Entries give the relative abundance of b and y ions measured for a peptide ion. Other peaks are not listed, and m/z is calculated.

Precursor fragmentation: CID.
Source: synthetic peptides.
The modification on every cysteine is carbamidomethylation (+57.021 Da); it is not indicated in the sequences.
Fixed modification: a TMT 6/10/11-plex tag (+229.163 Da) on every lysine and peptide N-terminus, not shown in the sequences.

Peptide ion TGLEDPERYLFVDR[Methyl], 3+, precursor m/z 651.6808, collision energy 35
189.13 <10> y_1
491.78 <30> y_7^2+
501.32 <10> b_3
604.82 <999> y_9^2+
630.37 <60> b_4
662.34 <30> y_10^2+
663.38 <10> y_5
745.39 <390> b_5
826.45 <20> y_6
882.95 <110> b_13^2+

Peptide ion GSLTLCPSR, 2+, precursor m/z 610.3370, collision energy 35
175.12 <40> y_1
260.12 <10> y_4^2+
262.15 <10> y_2
287.19 <70> b_1
359.20 <190> y_3
374.22 <150> b_2
487.31 <160> b_3
519.23 <150> y_4
588.36 <869> b_4
632.32 <120> y_5
701.44 <450> b_5
733.37 <220> y_6
846.45 <140> y_7
861.47 <999> b_6
933.48 <150> y_8
1045.55 <240> b_8

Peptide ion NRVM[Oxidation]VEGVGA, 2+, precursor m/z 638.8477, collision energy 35
246.14 <20> y_3
303.17 <20> y_4
344.21 <30> b_1
423.25 <20> b_5^2+
432.21 <30> y_5
487.77 <569> b_6^2+
500.31 <60> b_2
516.28 <310> b_7^2+
531.28 <30> y_6
565.81 <999> b_8^2+
594.32 <569> b_9^2+
599.38 <90> b_3
678.31 <10> y_7
746.42 <40> b_4
845.49 <50> b_5
933.48 <20> y_9
974.53 <70> b_6
1031.55 <80> b_7
1130.62 <40> b_8

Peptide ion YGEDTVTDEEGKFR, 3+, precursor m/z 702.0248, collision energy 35
322.19 <34> y_2
340.23 <17> y_3^2+
368.74 <677> y_4^2+
393.23 <119> b_1
433.26 <542> y_5^2+
450.26 <51> b_2
579.30 <254> b_3
605.82 <186> y_8^2+
655.35 <152> y_9^2+
679.45 <51> y_3
694.32 <559> b_4
705.87 <169> y_10^2+
736.47 <186> y_4
763.39 <271> y_11^2+
795.37 <339> b_5
827.91 <34> y_12^2+
856.42 <542> y_13^2+
865.51 <85> y_5
891.94 <356> b_12^2+
894.44 <288> b_6
965.48 <660> b_13^2+
994.55 <152> y_6
995.49 <119> b_7
1109.58 <136> y_7
1110.52 <999> b_8
1210.63 <119> y_8
1239.56 <136> b_9
1309.69 <17> y_9
1368.60 <102> b_10
1410.74 <17> y_10

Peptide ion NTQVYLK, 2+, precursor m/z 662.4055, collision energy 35
344.21 <320> b_1
376.28 <649> y_1
445.26 <220> b_2
489.36 <450> y_2
490.80 <40> y_6^2+
573.32 <709> b_3
652.42 <999> y_3
672.39 <400> b_4
751.49 <549> y_4
835.45 <509> b_5
879.55 <370> y_5
948.54 <480> b_6
980.60 <470> y_6

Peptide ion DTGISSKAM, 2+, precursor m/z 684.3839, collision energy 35
345.20 <422> b_1
446.24 <155> b_2
503.27 <222> b_3
574.34 <999> b_7^2+
578.35 <200> y_3
609.86 <755> b_8^2+
616.35 <333> b_4
665.39 <200> y_4
703.38 <133> b_5
752.42 <555> y_5
790.41 <67> b_6
865.50 <111> y_6
922.52 <377> y_7
1023.57 <555> y_8

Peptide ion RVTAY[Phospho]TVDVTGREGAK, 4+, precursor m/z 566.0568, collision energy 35
193.64 <70> b_1^2+
243.17 <20> b_2^2+
293.70 <140> b_3^2+
316.52 <10> y_7^3+
329.22 <80> b_4^2+
376.28 <180> y_1
386.27 <70> b_1
387.89 <20> y_9^3+
395.24 <10> y_5^2+
420.91 <10> y_10^3+
423.75 <80> y_6^2+
447.31 <60> y_2
450.73 <120> b_5^2+
454.59 <10> y_11^3+
474.28 <180> y_7^2+
485.34 <20> b_2
501.25 <160> b_6^2+
504.33 <160> y_3
523.81 <999> y_8^2+
535.60 <70> y_12^3+
543.62 <180> b_12^3+
550.79 <310> b_7^2+
559.28 <130> y_13^3+
581.32 <490> y_9^2+
586.39 <90> b_3
605.64 <70> b_14^3+
608.30 <739> b_8^2+
629.32 <60> b_15^3+
630.86 <210> y_10^2+
633.38 <130> y_4
657.42 <70> b_4
681.38 <140> y_11^2+
708.36 <20> b_10^2+
736.87 <20> b_11^2+
789.48 <40> y_5
802.90 <100> y_12^2+
814.92 <10> b_12^2+
838.42 <220> y_13^2+
879.44 <30> b_13^2+
888.94 <100> y_14^2+
938.47 <20> y_15^2+
943.47 <10> b_15^2+

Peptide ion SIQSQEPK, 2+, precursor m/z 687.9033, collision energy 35
317.20 <140> b_1
376.28 <70> y_1
430.29 <130> b_2
473.33 <999> y_2
558.34 <200> b_3
602.37 <80> y_3
645.38 <110> b_4
730.43 <60> y_4
773.44 <170> b_5
817.46 <200> y_5
902.48 <709> b_6
945.52 <150> y_6
999.53 <20> b_7
1058.60 <90> y_7

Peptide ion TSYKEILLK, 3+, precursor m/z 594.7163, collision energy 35
331.22 <60> b_1
376.28 <190> y_1
418.25 <20> b_2
469.79 <110> b_4^2+
489.36 <240> y_2
534.31 <999> b_5^2+
581.31 <40> b_3
601.42 <60> y_6^2+
602.44 <230> y_3
647.39 <280> b_7^2+
682.95 <70> y_7^2+
703.94 <230> b_8^2+
715.53 <160> y_4
726.47 <240> y_8^2+
844.57 <50> y_5
1067.61 <10> b_5
1180.70 <10> b_6
1293.78 <20> b_7

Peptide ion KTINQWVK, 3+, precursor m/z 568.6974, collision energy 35
294.22 <104> b_1^2+
331.22 <45> y_3^2+
344.74 <403> b_2^2+
376.28 <611> y_1
401.28 <477> b_3^2+
458.31 <716> b_4^2+
475.34 <924> y_2
508.81 <537> y_6^2+
522.33 <999> b_5^2+
559.33 <45> y_7^2+
587.43 <75> b_1
615.37 <805> b_6^2+
661.42 <597> y_3
664.91 <581> b_7^2+
688.48 <60> b_2
789.48 <194> y_4
801.56 <104> b_3
903.52 <388> y_5
915.60 <104> b_4
1016.61 <45> y_6
1043.66 <75> b_5
1117.66 <45> y_7
1229.74 <15> b_6
1328.81 <15> b_7

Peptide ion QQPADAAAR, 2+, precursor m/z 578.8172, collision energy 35
175.12 <70> y_1
358.23 <200> b_1
388.23 <969> y_4
486.29 <380> b_2
503.26 <40> y_5
654.38 <60> b_4
671.35 <330> y_7
769.40 <999> b_5
799.41 <120> y_8
840.44 <70> b_6
911.48 <120> b_7
982.52 <130> b_8

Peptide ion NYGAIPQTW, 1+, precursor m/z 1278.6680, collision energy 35
507.28 <100> b_2
531.26 <30> y_4
564.30 <270> b_3
635.34 <679> b_4
748.42 <999> b_5
845.47 <10> b_6
935.46 <20> y_8
973.53 <100> b_7
1074.58 <140> b_8

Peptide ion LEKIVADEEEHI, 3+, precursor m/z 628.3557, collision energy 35
269.16 <50> y_2
343.25 <90> b_1
398.20 <20> y_3
415.28 <20> b_3^2+
471.21 <40> y_8^2+
472.30 <30> b_2
521.36 <80> b_5^2+
527.25 <50> y_4
556.88 <60> b_6^2+
614.39 <320> b_7^2+
656.29 <40> y_5
678.91 <160> b_8^2+
706.39 <20> y_10^2+
743.43 <400> b_9^2+
770.91 <10> y_11^2+
771.32 <20> y_6
807.95 <999> b_10^2+
842.35 <10> y_7
876.48 <50> b_11^2+

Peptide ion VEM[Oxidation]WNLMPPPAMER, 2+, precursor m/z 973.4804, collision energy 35
458.28 <100> b_2
700.34 <100> y_6
797.40 <999> y_7
905.44 <50> b_5
928.44 <200> y_8
1018.52 <150> b_6
1041.52 <50> y_9
1149.56 <500> b_7
1155.56 <100> y_10
1341.64 <50> y_11